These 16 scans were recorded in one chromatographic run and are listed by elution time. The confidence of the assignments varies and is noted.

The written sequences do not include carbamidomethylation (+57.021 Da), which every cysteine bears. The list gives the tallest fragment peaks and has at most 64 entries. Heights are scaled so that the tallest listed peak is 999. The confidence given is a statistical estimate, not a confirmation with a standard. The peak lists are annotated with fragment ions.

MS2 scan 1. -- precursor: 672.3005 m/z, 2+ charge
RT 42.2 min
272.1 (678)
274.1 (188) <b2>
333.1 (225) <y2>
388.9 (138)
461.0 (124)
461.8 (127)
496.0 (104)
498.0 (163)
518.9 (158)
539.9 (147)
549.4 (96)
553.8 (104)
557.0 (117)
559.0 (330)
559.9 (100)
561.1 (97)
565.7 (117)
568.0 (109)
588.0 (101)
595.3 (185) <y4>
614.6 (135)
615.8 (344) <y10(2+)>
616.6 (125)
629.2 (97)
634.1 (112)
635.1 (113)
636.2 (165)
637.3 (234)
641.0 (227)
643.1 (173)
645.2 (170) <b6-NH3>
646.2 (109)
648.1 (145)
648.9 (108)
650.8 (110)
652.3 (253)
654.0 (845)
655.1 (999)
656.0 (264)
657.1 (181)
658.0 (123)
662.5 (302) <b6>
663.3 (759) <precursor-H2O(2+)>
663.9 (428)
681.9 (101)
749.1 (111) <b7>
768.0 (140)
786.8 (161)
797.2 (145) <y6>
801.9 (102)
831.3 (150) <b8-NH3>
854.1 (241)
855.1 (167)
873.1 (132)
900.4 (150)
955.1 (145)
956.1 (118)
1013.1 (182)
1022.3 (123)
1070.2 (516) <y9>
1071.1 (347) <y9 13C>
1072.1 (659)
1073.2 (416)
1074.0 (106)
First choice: LCDTGN(+0.98)SVYWK
Estimated confidence: secure

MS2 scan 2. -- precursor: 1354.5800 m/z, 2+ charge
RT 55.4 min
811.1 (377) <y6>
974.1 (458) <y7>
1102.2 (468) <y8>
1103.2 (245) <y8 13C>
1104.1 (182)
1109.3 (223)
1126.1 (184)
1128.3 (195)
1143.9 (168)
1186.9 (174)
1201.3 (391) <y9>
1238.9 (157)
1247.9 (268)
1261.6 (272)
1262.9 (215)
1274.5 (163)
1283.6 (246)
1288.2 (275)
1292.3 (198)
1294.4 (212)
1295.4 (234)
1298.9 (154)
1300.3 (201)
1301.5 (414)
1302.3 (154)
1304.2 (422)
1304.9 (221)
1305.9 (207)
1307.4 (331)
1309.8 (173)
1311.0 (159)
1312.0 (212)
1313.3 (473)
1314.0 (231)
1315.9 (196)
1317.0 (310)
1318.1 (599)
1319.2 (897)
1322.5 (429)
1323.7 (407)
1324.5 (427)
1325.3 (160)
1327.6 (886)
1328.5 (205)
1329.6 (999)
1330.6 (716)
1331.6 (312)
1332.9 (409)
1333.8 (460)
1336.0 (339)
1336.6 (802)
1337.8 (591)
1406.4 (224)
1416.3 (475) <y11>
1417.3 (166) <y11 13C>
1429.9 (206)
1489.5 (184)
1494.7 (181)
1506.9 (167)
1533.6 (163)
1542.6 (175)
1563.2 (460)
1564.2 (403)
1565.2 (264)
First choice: ALGGCNNPCTVFNTVQYCCTSQR via the M+1 peak
Estimated confidence: favoured

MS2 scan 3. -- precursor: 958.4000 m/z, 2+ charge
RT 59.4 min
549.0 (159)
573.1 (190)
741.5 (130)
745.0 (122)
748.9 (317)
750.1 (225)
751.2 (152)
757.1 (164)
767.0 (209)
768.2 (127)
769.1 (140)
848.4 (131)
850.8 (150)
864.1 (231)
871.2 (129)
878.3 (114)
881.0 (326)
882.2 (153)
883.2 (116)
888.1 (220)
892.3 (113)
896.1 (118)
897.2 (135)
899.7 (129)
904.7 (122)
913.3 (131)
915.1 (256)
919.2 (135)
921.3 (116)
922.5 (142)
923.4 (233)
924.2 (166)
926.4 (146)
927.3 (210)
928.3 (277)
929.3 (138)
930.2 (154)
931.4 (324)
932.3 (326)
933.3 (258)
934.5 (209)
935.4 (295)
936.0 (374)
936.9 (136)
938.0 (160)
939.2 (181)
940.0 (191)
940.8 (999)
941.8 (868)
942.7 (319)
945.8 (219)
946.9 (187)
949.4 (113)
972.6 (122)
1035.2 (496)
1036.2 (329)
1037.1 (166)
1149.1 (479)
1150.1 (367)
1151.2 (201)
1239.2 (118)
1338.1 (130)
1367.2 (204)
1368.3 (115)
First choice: no peptide assigned

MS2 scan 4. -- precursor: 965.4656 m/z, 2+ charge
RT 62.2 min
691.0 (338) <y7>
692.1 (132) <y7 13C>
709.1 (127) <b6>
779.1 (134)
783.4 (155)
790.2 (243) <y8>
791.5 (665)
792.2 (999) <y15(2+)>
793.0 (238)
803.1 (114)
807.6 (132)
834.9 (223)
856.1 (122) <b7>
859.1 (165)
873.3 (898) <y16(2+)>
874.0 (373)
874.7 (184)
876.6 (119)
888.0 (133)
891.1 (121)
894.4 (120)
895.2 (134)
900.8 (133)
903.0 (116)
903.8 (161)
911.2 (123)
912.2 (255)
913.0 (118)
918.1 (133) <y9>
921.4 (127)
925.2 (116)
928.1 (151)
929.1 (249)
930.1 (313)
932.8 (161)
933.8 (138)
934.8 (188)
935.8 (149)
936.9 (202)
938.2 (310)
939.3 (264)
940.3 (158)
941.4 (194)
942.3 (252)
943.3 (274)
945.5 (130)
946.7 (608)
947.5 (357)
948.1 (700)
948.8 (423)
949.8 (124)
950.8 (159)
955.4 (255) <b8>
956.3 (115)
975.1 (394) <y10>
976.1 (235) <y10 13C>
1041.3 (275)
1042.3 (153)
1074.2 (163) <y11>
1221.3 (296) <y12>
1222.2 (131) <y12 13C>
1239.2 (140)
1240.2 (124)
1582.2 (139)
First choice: LAYPTYFVGQVGEDAN(+0.98)GK
Estimated confidence: favoured

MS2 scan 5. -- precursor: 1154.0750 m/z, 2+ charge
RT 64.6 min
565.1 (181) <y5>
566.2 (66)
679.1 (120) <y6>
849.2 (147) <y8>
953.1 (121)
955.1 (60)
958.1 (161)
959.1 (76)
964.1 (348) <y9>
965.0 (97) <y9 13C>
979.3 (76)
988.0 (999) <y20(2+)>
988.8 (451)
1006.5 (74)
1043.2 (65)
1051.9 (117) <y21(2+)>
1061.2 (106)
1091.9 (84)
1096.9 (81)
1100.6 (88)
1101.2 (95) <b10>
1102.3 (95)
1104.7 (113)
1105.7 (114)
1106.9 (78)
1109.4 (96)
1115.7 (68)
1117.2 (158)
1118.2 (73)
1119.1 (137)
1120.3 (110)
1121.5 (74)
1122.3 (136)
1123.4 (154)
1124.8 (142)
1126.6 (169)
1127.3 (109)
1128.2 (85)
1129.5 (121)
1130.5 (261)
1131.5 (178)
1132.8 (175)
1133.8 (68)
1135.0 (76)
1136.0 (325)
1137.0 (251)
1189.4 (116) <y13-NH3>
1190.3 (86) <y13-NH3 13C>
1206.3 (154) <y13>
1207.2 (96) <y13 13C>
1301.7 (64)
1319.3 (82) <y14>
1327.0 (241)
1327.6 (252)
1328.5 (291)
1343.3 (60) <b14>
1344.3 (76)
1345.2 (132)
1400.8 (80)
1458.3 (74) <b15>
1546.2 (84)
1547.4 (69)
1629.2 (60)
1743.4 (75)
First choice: GFQPGPYQLLGGGAN(+0.98)AVNPGYTK
Estimated confidence: favoured

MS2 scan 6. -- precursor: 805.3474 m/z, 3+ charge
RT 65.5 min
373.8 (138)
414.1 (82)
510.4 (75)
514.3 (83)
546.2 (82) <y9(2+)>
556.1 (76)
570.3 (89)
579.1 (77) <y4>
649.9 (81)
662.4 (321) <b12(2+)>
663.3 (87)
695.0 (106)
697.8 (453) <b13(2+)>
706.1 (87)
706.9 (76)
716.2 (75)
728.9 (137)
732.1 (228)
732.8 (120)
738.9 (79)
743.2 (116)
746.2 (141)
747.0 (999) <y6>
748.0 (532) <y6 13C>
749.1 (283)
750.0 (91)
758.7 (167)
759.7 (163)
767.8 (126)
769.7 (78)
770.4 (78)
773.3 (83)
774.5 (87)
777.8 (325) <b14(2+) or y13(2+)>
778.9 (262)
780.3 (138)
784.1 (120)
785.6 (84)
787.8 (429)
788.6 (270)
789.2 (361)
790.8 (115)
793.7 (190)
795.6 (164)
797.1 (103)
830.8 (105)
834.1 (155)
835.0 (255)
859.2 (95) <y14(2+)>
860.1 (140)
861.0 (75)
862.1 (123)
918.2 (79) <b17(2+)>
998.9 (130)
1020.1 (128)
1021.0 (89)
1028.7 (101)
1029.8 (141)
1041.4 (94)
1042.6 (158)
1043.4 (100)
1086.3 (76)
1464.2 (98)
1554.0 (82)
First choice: LGEPAETYEDFAACLPAN(+0.98)ECR
Estimated confidence: probable

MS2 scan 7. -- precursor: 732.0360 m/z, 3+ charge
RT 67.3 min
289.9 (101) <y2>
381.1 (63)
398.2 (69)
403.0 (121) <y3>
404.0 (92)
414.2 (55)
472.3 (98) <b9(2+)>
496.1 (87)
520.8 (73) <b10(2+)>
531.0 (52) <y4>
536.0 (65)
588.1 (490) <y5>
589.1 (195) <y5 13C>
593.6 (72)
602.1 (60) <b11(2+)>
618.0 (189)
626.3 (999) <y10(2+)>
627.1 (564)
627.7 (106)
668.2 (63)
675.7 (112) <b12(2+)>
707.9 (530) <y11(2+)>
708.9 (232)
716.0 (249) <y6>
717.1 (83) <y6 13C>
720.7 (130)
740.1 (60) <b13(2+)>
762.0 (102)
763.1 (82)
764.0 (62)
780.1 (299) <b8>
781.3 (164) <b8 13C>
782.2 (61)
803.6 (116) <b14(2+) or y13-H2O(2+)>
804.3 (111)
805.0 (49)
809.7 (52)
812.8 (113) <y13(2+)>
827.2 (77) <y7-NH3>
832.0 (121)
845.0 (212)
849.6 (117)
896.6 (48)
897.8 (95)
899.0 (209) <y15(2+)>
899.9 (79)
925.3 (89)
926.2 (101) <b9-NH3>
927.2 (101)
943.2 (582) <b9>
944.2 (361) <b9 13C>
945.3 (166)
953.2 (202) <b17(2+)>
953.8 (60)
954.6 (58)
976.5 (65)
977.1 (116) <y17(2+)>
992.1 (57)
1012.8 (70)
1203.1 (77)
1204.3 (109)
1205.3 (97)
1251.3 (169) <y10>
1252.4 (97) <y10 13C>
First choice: QIGVN(+0.98)GPIYPYFQQGQLDR
Estimated confidence: probable

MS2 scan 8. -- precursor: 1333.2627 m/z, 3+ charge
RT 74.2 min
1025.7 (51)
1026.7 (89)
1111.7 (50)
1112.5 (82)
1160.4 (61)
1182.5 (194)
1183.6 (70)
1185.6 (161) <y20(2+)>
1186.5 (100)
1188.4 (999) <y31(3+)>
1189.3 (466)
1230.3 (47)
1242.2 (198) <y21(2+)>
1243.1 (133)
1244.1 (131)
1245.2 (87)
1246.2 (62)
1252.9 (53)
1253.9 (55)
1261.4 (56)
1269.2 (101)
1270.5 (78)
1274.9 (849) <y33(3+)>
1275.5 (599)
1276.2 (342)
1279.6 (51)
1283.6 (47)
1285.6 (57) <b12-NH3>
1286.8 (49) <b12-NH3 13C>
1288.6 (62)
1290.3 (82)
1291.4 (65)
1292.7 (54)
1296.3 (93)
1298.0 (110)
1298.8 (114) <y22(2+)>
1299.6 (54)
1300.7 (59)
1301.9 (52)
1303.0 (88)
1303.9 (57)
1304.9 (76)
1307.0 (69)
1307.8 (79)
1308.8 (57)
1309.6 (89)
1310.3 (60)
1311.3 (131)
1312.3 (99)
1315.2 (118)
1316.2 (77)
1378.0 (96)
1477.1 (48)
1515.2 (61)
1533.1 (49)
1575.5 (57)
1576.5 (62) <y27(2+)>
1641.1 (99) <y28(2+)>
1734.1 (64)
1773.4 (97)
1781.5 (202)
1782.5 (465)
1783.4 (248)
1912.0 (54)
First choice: SSPYPGQESLQQVIIFGDMGKDEMDGSNEYNNYQR via the M+1 peak
Estimated confidence: favoured

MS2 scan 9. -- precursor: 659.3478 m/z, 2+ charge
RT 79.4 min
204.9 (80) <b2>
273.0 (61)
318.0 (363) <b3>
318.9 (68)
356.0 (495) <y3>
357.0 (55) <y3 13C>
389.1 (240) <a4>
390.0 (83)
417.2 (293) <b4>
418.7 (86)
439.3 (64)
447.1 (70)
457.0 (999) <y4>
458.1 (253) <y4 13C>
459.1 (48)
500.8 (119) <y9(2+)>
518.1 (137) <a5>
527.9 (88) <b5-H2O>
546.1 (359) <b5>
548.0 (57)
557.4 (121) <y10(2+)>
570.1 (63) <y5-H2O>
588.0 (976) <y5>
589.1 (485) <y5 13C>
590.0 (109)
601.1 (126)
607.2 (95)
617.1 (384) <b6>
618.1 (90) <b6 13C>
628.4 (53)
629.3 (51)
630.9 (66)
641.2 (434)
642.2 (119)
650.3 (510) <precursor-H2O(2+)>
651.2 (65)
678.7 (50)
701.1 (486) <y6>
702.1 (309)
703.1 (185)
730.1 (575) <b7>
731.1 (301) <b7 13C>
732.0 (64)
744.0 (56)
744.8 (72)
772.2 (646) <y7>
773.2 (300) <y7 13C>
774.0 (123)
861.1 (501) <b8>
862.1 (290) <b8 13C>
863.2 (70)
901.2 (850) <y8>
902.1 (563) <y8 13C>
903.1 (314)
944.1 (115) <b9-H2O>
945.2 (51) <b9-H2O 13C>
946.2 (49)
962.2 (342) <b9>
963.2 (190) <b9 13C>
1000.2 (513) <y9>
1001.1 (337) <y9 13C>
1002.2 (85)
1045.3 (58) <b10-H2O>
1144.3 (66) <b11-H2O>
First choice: FGIVEALMTTVH
Estimated confidence: secure

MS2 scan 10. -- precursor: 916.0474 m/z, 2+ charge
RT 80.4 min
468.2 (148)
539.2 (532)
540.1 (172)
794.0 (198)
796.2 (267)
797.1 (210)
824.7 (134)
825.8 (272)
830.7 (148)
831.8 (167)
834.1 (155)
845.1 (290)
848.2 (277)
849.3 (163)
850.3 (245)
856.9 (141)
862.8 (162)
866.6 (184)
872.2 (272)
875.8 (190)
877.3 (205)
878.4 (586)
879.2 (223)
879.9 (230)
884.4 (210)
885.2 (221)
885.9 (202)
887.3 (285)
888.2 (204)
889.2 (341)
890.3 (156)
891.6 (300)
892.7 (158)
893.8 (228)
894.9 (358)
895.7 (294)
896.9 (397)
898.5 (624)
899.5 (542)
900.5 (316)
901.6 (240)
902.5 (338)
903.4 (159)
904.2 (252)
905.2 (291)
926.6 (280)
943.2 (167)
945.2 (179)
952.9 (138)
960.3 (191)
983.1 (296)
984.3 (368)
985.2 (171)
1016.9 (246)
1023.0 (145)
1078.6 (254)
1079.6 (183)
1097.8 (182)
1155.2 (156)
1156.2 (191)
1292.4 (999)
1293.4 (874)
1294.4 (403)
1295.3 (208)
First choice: no peptide assigned

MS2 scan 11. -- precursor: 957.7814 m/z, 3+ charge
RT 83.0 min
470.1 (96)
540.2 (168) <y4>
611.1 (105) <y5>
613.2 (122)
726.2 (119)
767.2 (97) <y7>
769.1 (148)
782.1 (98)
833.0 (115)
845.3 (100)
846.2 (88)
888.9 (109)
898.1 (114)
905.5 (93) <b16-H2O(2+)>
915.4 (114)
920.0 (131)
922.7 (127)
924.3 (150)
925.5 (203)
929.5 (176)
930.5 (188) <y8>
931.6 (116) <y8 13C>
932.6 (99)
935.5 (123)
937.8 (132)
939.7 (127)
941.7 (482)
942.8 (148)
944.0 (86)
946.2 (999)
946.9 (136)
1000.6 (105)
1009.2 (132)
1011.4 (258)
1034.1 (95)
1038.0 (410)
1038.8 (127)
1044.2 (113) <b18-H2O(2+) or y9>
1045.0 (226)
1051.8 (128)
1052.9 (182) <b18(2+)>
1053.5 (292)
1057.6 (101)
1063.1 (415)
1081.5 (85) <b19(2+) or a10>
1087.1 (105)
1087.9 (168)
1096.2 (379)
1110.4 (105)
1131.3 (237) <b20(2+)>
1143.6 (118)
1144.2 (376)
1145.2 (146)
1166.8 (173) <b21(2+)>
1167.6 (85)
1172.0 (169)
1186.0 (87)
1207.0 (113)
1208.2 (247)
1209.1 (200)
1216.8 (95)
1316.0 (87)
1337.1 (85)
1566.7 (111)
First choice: MGYAPEEETTVLELTYNYGVAEYTK
Estimated confidence: probable

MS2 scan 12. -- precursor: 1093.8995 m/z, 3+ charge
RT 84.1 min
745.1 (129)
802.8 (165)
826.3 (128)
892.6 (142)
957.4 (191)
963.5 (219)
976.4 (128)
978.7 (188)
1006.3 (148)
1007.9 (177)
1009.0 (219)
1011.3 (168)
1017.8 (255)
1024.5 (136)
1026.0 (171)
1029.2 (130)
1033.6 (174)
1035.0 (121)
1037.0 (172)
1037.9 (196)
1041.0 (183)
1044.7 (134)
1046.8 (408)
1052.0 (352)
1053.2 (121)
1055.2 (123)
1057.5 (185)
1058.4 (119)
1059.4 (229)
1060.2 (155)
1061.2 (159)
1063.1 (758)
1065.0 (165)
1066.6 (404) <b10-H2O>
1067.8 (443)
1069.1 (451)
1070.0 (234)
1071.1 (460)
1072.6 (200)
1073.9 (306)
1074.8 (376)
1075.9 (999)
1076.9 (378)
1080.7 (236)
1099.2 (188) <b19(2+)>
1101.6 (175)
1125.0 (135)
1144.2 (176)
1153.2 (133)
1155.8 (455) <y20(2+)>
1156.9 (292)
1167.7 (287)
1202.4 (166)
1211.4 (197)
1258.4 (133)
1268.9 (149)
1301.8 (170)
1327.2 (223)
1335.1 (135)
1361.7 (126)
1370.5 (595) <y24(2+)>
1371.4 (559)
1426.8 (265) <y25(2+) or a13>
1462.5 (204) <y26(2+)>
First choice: NLQAISNDLDPLCSYHILEPSLYAPIPPK via the M+1 peak
Estimated confidence: uncertain

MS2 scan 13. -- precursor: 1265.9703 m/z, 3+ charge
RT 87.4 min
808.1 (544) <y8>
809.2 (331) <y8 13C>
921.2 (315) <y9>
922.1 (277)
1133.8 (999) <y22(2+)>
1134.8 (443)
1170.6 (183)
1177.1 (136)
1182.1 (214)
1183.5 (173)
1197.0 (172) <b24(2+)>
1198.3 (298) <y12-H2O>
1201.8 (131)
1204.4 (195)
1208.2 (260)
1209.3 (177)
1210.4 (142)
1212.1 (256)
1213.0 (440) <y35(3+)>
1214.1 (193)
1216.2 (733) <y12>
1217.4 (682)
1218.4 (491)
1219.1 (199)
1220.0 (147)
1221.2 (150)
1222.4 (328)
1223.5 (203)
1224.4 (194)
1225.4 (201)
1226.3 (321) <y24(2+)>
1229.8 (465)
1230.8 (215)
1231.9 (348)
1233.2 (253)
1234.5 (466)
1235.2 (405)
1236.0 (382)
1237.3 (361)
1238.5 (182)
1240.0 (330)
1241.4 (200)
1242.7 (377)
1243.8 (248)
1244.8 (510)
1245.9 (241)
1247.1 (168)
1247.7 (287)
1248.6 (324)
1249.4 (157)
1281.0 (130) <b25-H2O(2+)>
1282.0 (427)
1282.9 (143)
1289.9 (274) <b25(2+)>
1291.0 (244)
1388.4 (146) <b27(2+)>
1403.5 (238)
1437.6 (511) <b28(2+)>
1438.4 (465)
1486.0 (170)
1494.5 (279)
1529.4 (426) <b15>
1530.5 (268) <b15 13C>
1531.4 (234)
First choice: SAPQLIDAHAPELSVPGFADTGSMWPVVLPTYGGASR via the M+1 peak
Estimated confidence: probable

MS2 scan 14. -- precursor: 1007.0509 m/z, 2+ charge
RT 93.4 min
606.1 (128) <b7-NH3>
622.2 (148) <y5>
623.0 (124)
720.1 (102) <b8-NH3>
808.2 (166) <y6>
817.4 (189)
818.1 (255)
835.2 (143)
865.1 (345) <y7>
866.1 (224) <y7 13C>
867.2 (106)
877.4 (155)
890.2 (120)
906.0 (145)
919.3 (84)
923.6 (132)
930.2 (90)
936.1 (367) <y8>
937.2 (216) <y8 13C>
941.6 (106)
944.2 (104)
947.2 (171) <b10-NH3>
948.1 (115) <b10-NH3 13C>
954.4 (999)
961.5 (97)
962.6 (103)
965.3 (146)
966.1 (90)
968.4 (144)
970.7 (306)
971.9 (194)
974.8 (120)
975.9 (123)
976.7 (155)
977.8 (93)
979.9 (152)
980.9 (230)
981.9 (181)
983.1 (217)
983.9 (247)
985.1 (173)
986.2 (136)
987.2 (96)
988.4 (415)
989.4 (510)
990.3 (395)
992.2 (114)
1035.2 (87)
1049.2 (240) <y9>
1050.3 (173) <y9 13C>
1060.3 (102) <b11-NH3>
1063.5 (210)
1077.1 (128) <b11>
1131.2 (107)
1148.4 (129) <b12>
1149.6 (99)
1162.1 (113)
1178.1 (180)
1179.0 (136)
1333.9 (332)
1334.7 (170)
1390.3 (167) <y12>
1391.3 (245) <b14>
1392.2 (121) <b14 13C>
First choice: GPVAANINNLLAGWTQVFK
Estimated confidence: uncertain

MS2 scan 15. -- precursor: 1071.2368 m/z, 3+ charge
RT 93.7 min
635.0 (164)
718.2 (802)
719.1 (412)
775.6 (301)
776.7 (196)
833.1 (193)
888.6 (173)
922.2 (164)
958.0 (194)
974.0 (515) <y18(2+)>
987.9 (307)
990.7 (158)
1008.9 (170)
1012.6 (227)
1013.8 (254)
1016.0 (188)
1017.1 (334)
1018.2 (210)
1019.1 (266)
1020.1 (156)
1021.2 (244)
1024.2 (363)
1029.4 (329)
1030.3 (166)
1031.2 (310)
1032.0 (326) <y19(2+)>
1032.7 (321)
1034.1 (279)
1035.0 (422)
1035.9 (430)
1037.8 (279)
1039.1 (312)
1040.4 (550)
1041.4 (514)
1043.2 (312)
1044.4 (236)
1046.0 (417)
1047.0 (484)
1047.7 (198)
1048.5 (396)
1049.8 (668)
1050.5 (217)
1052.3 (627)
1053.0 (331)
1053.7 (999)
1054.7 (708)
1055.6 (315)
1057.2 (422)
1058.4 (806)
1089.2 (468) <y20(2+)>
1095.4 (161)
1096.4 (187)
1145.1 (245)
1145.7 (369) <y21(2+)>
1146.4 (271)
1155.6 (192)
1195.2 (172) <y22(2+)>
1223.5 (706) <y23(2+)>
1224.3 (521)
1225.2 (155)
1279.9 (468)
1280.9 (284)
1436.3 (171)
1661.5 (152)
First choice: NGGPVDIIGVLDN(+0.98)GLLIDPHDQQSIADALLK
Estimated confidence: favoured

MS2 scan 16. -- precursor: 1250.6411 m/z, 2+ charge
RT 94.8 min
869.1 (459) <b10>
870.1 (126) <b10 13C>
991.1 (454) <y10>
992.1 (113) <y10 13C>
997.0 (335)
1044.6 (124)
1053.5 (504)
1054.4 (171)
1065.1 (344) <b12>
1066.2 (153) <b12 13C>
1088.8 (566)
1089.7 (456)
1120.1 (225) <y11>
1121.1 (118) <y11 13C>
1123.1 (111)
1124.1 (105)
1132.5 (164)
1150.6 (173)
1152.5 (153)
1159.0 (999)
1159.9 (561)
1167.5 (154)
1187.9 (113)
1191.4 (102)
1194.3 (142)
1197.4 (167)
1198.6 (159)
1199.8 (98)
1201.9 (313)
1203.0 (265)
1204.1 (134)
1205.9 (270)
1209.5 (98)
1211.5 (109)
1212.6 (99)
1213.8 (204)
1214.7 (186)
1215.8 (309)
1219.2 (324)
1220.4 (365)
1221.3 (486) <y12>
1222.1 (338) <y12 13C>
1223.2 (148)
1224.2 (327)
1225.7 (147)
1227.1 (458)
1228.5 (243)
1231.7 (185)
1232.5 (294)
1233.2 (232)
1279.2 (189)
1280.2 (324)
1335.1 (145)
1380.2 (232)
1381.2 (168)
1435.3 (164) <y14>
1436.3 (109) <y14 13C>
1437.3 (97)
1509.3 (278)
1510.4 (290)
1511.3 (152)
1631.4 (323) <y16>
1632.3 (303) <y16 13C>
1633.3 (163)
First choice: GVAVAGVEGEPVTLTEPVSEAIASAF
Estimated confidence: outside chance

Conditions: Proteolysis: trypsin. Fragmentation used: CID. Fragment masses are of low resolution, good to about 0.5 m/z.